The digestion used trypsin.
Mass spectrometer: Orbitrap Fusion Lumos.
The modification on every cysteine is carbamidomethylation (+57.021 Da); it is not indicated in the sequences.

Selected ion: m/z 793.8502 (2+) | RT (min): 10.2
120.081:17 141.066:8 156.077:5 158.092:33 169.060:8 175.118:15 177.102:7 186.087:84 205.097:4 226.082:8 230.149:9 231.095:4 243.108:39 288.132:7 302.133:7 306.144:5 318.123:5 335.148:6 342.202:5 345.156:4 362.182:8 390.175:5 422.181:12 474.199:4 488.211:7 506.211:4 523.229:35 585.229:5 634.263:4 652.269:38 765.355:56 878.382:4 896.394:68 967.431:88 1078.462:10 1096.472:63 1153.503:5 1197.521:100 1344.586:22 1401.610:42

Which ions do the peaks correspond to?
m/z 175.118: y1+
m/z 335.148: y2+
m/z 422.181: y3+
m/z 523.229: y4+
m/z 652.269: y5+
m/z 765.355: y6+
m/z 896.394: y7+
m/z 967.431: y8+
m/z 1096.472: y9+
m/z 1197.521: y10+
m/z 1344.586: y11+
m/z 1401.610: y12+
m/z 186.087: b2+
m/z 243.108: b3+
m/z 390.175: b4+
m/z 318.123: y2-NH3+
m/z 634.263: y5-H2O+
m/z 878.382: y7-H2O+
m/z 1078.462: y9-H2O+
m/z 169.060: b2-NH3+
m/z 226.082: b3-NH3+
m/z 474.199: b5-NH3+
m/z 158.092: a2+
m/z 362.182: a4+
m/z 177.102: int GF-CO
m/z 205.097: int GF
m/z 231.095: int TE
m/z 288.132: int GFT-H2O
m/z 302.133: int TEA
m/z 306.144: int GFT
m/z 120.081: Imm-F

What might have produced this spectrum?
NAGFTEAMLETSCR, 0.99

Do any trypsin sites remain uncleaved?
There are none.

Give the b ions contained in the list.
b2, b3 and b4.

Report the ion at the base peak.
The ion y10+ gives the peak at m/z 1197.521; it corresponds to the last 10 residues (TEAMLETSCR), charge 1+.

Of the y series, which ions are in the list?
y1, y2, y3, y4, y5, y6, y7, y8, y9, y10, y11 and y12.